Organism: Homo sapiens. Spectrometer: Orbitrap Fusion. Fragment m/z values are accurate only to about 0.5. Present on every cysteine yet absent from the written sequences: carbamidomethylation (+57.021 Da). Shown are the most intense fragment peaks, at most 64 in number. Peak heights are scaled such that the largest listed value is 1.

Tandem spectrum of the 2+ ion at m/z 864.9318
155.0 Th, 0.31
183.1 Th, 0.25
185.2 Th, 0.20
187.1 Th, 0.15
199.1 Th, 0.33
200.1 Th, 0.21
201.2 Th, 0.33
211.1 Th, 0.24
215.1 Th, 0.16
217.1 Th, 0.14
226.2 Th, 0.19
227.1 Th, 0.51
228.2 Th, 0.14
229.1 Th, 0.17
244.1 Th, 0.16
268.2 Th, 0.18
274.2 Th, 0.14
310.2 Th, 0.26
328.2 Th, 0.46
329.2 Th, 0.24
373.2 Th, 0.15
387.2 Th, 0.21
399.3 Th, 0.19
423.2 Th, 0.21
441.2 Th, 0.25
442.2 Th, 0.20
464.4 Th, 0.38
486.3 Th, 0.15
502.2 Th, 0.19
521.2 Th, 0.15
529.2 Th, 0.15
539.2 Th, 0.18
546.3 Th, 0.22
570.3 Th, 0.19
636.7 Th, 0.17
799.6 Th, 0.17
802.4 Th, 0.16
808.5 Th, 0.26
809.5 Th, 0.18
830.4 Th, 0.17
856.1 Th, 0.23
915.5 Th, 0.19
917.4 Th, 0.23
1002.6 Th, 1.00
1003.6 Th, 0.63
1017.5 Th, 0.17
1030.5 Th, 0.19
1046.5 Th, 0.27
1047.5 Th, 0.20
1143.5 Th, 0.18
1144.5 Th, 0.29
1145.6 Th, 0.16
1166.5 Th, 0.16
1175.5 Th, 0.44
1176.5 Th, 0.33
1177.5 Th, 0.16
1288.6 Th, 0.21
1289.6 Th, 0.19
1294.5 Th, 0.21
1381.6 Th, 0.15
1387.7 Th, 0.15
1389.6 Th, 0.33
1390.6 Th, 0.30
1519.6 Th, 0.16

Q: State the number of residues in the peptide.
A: 14 residues.

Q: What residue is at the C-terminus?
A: Lysine (K)

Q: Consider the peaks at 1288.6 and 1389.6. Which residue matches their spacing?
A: Spacing 101.0 -> threonine (T), residue mass 101.0.

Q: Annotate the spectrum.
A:
ion	m/z
y1	155.0
y2	268.2
y3	399.3
y4	546.3
y6	802.4
y7	917.4
y8	1046.5
y9	1175.5
y10	1288.6
y11	1389.6
y13^2+	808.5
b2	211.1
b4	441.2
y4-NH3	529.2
b4-H2O	423.2
b10-NH3	1166.5
a2	183.1
precursor-H2O^2+	856.1
y8 isotope	1047.5
y9 isotope	1176.5
y10 isotope	1289.6
y11 isotope	1390.6

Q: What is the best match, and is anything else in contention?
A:
1. IPETLEEDQQFMLK[+8.0142] - 99%

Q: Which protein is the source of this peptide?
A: Translocation protein SEC63 homolog (SEC63, Q9UGP8), residues 314 to 327.

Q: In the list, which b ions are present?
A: b2 and b4.

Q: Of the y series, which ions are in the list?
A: y1, y2, y3, y4, y6, y7, y8, y9, y10, y11 and y13.